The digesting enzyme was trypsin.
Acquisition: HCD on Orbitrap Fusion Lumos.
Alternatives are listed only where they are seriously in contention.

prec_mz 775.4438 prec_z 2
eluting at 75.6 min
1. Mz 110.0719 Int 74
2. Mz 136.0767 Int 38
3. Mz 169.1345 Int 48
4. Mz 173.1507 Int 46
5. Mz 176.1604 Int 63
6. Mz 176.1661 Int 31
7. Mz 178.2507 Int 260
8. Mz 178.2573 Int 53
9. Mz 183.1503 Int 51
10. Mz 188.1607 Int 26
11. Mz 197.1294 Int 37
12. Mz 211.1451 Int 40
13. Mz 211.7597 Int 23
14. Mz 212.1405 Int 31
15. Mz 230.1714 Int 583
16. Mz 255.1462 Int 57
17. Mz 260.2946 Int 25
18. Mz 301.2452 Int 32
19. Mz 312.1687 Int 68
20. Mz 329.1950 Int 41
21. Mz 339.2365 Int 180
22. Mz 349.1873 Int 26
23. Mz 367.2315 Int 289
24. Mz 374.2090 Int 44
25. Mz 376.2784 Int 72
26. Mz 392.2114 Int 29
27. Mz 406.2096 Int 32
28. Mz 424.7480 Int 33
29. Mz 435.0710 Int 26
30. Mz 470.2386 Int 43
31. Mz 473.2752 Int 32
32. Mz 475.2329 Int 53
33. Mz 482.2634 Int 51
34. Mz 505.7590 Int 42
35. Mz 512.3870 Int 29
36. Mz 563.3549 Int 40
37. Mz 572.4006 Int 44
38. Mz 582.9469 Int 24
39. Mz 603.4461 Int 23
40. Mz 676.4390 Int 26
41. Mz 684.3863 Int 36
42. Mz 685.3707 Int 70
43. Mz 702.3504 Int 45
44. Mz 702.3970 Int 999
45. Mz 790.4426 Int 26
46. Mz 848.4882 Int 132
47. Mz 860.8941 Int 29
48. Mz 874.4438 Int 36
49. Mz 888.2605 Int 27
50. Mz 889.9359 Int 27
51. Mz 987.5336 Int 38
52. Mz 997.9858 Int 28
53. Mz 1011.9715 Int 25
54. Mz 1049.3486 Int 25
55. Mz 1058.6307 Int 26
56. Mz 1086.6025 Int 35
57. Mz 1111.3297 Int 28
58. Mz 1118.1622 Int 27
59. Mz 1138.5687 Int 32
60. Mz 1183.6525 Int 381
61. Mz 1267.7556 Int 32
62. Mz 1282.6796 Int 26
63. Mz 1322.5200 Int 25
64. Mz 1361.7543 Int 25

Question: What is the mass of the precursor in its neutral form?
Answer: Computed: 1548.873 Da. Method: (m/z − 1.00728) × 2.

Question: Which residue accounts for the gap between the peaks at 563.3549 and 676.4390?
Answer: The match is leucine or isoleucine (L/I): gap 113.0841, residue mass 113.0841.

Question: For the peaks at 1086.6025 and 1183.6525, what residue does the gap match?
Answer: Difference 97.0500, in line with proline (P) (residue mass 97.0528).

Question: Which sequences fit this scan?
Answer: [+229.1629]-HPVLGDPLYGPR
Estimated confidence: 0.99
Close rivals: none close

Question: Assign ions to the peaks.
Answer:
ion	m/z
imm(H)	110.0719
imm(Y)	136.0767
int PV-CO	169.1345
int PL-CO	183.1503
int PV	197.1294
int PL	211.1451
tag ion	230.1714
y2-NH3	255.1462
y3-NH3	312.1687
y3	329.1950
a1	339.2365
b1	367.2315
int PLY	374.2090
b6²⁺	424.7480
b7²⁺	473.2752
y4-NH3	475.2329
int PVLGD	482.2634
b3	563.3549
b4	676.4390
y6-NH3	685.3707
y6	702.3970
b6	848.4882
y8	874.4438
y9	987.5336
b8	1058.6307
y10	1086.6025
y11	1183.6525

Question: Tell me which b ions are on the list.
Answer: b1, b3, b4, b6, b7 and b8.

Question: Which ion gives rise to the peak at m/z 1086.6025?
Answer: m/z 1086.6025 is identified as y10, representing the last 10 residues (VLGDPLYGPR), charge 1+.